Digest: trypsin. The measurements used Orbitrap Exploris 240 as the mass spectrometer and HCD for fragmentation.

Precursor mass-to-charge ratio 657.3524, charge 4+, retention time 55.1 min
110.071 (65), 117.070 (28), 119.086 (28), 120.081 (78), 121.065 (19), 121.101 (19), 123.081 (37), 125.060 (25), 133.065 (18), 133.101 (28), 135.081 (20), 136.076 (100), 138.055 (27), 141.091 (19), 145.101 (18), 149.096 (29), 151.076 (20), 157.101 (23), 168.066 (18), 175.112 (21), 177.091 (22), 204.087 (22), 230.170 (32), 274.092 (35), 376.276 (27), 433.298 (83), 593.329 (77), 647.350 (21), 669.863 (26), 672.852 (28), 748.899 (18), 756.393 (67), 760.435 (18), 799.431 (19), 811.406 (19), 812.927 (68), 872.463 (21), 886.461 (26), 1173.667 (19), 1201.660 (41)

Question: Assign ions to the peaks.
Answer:
* 136.076 = imm Y
* 433.298 = y2
* 120.081 = imm F
* 593.329 = y3
* 812.927 = b15^2
* 756.393 = y4
* 110.071 = imm H
* 1201.660 = b11
* 230.170 = tag ion
* 376.276 = y1
* 886.461 = b16^2
* 669.863 = b12^2
* 647.350 = b5
* 1173.667 = a11
* 748.899 = b14^2
* 760.435 = b6

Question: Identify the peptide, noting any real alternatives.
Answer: {"RTELFIAAEGIHTGQFVYC(cam)GK(tmt)": 0.99}

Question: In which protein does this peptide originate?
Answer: Large ribosomal subunit protein uL2 (Rpl8, P62918), residues 72 to 92; the same sequence is also encoded elsewhere (other genes: 1).

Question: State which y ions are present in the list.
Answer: y1, y2, y3 and y4.